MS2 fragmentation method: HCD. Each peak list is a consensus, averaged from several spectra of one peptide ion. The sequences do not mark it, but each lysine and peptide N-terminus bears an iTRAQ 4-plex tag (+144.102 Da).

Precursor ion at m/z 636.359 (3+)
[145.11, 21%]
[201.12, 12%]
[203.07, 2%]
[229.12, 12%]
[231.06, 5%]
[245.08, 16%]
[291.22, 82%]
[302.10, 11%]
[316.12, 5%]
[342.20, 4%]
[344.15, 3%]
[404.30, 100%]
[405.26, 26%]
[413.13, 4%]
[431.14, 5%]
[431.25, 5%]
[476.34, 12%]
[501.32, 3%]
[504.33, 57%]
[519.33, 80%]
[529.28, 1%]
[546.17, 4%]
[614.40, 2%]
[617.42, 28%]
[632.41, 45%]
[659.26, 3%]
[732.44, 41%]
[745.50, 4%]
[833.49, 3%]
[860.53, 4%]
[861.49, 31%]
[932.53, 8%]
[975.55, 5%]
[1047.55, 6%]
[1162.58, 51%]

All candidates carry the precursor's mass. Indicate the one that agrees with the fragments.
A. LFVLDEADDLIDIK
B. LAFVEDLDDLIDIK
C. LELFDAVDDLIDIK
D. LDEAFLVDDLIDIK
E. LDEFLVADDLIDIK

Answer A: LFVLDEADDLIDIK. Matched b and y ions by option: 15 for A, 10 for B, 10 for C, 10 for D and 11 for E.

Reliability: 0.99
Fragment matches: {"291.22": "y1", "404.30": "y2", "519.33": "y3", "632.41": "y4", "745.50": "y5", "860.53": "y6", "975.55": "y7", "405.26": "b2", "504.33": "b3", "617.42": "b4", "732.44": "b5", "861.49": "b6", "932.53": "b7", "1047.55": "b8", "1162.58": "b9", "501.32": "y3-H2O", "614.40": "y4-H2O", "476.34": "a3", "833.49": "a6", "201.12": "LD-CO internal", "203.07": "DD-CO internal", "229.12": "LD internal", "231.06": "DD internal", "245.08": "DE internal", "302.10": "ADD internal", "316.12": "DEA internal", "342.20": "DLI internal", "344.15": "DDL internal", "431.14": "DEAD internal", "145.11": "whole tag"}